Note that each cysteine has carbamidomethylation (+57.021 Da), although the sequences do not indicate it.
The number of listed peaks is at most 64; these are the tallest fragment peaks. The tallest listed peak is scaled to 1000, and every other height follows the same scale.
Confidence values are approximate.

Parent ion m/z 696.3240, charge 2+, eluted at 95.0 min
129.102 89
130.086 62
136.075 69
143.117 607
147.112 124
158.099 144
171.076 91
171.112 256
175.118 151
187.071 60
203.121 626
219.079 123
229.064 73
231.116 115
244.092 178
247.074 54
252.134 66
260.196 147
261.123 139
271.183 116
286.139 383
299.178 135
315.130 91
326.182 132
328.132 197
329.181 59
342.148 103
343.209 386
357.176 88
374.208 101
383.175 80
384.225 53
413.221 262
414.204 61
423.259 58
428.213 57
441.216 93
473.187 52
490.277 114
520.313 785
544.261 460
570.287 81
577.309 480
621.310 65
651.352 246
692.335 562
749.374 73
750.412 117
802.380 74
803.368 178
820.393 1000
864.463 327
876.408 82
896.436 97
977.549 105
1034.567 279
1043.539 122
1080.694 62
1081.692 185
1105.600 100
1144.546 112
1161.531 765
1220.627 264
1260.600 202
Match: MVD[Dehydrated]MLQDSFPAR
ID confidence: strong, 90%
Intensity explained: 42%
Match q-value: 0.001
Taxon: Homo sapiens
Observed mass: 1390.633 Da
Fragment ions:
- 175.118: y1
- 203.121: a2
- 231.116: b2
- 326.182: y3-NH3
- 328.132: b3
- 342.148: internal-D[Dehydrated]ML
- 343.209: y3
- 357.176: internal-LQD
- 441.216: internal-VD[Dehydrated]ML
- 490.277: y4
- 577.309: y5
- 692.335: y6
- 802.380: y7-H2O
- 803.368: y7-NH3
- 820.393: y7
- 1161.531: y10
- 1260.600: y11

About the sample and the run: Species: Homo sapiens. Recorded for this sample: material: retinal pigment epithelium, organelle-enriched fraction; clinical group: early AMD (Minnesota Grading System stage 2). The digesting enzyme was trypsin. Instrument used: Orbitrap Fusion Lumos.